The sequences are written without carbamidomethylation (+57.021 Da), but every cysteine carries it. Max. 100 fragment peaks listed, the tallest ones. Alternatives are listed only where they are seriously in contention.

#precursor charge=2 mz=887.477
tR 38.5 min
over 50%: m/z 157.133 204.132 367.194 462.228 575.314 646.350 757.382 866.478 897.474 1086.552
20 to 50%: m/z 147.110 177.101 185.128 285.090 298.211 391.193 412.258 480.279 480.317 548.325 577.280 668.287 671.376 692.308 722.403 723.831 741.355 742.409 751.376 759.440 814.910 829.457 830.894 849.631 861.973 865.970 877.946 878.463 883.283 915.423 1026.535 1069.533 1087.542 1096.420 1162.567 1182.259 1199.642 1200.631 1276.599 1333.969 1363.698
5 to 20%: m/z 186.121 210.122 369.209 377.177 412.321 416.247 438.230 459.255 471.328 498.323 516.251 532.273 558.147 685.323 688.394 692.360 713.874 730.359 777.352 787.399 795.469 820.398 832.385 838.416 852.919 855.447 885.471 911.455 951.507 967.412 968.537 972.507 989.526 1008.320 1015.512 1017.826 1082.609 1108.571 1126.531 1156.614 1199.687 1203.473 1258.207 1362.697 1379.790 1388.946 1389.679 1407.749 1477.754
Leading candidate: AILNYIASK[Carbamyl]YNLYGK
P(correct): 85%
Lower-ranked matches: none of these - 15%
PTMs: carbamylation on K9
Molecular formula: C83H128N20O23
Monoisotopic mass: 1772.9461 Da
Bonds covered: 11 of 14
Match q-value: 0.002
Precursor neutral mass: 1772.939 Da
Residues whose order the peaks leave open: A1-I2, S8-K9, Y10-N11
Labelled peaks: 147.110 [y_1+] | 204.132 [y_2+] | 367.194 [y_3+] | 480.279 [y_4+] | 757.382 [y_6+] | 1015.512 [y_8+] | 1086.552 [y_9+] | 1199.642 [y_10+] | 1362.697 [y_11+] | 185.128 [b_2+] | 298.211 [b_3+] | 412.258 [b_4+] | 575.314 [b_5+] | 688.394 [b_6+] | 759.440 [b_7+] | 1407.749 [b_12+] | 186.121 [y_2-H2O+] | 911.455 [y_7-NH3+] | 1069.533 [y_9-NH3+] | 730.359 [y_12-NH3++] | 671.376 [b_6-NH3+] | 742.409 [b_7-NH3+] | 829.457 [b_8-NH3+] | 157.133 [a_2+] | 878.463 [precursor-H2O++] | 391.193 [internal-LNY] | 462.228 [internal-NYIA]

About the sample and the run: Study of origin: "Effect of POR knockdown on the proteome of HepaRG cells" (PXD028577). Sample organism: Homo sapiens. Experimental condition: strain: HepaRG; material: differentiated HepaRG cells; genotype: vector control. Digest: trypsin. The instrument used was 6550 iFunnel Q-TOF LC/MS.